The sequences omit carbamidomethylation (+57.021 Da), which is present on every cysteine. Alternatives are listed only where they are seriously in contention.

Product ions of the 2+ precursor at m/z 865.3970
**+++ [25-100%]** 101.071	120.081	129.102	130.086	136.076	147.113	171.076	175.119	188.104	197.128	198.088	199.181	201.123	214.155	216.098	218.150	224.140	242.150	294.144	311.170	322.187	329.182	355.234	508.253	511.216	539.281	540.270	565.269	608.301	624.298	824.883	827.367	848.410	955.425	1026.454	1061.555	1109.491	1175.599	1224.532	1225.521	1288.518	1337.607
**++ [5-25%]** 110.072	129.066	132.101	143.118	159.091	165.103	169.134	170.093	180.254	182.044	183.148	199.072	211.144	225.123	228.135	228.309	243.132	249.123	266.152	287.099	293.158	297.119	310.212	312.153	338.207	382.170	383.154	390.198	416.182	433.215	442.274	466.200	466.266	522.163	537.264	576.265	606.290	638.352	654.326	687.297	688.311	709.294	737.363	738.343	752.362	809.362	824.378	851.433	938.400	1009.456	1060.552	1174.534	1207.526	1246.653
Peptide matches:
* QSLLDM[+15.9949]AQTW[+31.9898]GEFR, probability 90%
Mods: oxidation on M6 and dioxidation on W10
Monoisotopic mass: 1728.7777 Da
Precursor mass error: +1.0 ppm
Explained intensity: 40%
Cleavages seen: 9 of 13
Protein: Branched-chain-amino-acid aminotransferase, mitochondrial (BCAT2, O15382)
Location: 299-312
Protein's organism: Homo sapiens
Measured neutral mass: 1728.779 Da
Fragment assignments: a1 101.07, imm. F 120.08, imm. W 159.09, y1 175.12, a2 188.10, b2-H2O 198.09, b2-NH3 199.07, b2 216.10, b3-H2O 311.17, b3-NH3 312.15, y2 322.19, b3 329.18, y3-H2O 433.22, y4 508.25, b5-H2O 539.28, b5-NH3 540.27, b6-NH3 687.30, y5-NH3 709.29, y6-H2O 809.36, y6 827.37, y7-NH3 938.40, y7 955.43, y8 1026.45, y10-CH4SO 1224.53, y10 1288.52, y11-CH4SO 1337.61

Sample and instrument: The sample was prepared from Homo sapiens. Experimental condition: strain: VCaP; material: prostate cancer cell line. The protease used was trypsin. Precursors were fragmented using HCD; instrument: Q Exactive Plus.